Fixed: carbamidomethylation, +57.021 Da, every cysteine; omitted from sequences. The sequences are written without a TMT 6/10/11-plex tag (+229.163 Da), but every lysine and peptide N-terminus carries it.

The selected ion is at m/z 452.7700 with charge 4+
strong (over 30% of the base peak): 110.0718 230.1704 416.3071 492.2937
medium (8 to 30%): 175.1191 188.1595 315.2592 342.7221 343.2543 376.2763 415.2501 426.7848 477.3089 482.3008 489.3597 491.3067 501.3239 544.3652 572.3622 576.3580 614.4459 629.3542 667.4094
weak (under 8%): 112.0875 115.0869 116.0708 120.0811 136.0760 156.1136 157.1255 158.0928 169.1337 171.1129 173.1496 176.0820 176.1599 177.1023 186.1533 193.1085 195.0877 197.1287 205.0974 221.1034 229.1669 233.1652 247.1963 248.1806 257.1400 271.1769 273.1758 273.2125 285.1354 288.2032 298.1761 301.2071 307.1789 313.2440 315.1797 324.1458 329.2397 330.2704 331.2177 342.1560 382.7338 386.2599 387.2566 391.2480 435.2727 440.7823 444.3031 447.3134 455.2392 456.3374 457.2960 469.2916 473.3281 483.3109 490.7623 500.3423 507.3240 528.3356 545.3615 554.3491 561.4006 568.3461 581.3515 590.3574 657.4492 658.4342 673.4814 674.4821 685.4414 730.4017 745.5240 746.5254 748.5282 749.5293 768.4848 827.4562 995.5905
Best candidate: ANLRPVTPTHGFLR
Probability: 99%
Competing matches: none
PTMs: only the fixed ones | Chemical formula: C79[13C]4H135N24[15N]O20 | Monoisotopic mass: 1807.0420 Da | Bond coverage: 13 of 13 | Source protein: Synemin (Synm, Q70IV5) | Position in protein: 424-437 | Residues whose order the peaks leave open: none
Explained peaks: 175.1191 = y1; 288.2032 = y2; 435.2727 = y3; 492.2937 = y4; 629.3542 = y5; 315.1797 = y5++; 730.4017 = y6; 827.4562 = y7; 301.2071 = b1; 415.2501 = b2; 528.3356 = b3; 342.7221 = b4++; 391.2480 = b5++; 440.7823 = b6++; 491.3067 = b7++; 590.3574 = b9++; 158.0928 = y1-NH3; 271.1769 = y2-NH3; 667.4094 = b4-NH3; 382.7338 = b5-NH3++; 482.3008 = b7-H2O++; 581.3515 = b9-H2O++; 273.2125 = a1; 387.2566 = a2; 500.3423 = a3; 298.1761 = int. PVT; 342.1560 = int. HGF; 455.2392 = int. HGFL; 110.0718 = imm(H); 112.0875 = imm(R-NH3); 120.0811 = imm(F); 230.1704 = cleaved tag

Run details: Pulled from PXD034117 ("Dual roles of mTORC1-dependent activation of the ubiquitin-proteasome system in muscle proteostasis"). Derived from Mus musculus. Cleaved with trypsin. Tandem mass spectra were obtained on Q Exactive HF.